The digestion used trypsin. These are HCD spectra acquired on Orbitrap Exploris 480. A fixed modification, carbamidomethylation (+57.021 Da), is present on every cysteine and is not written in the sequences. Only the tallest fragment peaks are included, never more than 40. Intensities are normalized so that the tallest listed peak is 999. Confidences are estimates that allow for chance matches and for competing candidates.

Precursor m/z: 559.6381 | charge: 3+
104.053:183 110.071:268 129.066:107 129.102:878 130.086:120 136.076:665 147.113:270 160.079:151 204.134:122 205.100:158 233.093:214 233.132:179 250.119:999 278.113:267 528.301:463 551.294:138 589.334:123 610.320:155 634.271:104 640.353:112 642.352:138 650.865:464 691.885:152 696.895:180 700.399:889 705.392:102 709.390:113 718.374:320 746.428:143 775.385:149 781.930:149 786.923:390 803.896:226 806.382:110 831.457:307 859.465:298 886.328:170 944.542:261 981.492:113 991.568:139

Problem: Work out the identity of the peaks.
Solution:
* 147.113 = y1 +K
* 589.334 = y5
* 718.374 = y6 +E
* 831.457 = y7 +I
* 944.542 = y8 +L
* 650.865 = y11++ +NNK
* 700.399 = y12++ +V
* 781.930 = y13++ +Y
* 278.113 = b2 +NY
* 129.102 = y1-H2O
* 130.086 = y1-NH3
* 642.352 = y11-NH3++
* 691.885 = y12-NH3++
* 250.119 = a2
* 136.076 = immonium Y

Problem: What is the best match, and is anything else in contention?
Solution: NYVNNKLIENEAKK, probability 0.99

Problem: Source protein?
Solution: Peptidylprolyl isomerase (DWX27_04350, A0AAQ0LQM7, Bacteroides intestinalis), residues 90 to 103; the same sequence is also encoded elsewhere (other genes: 6).

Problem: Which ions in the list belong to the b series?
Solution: b2.

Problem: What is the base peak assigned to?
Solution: m/z 250.119 is identified as a2, representing the first 2 residues (NY), charge 1+, minus CO.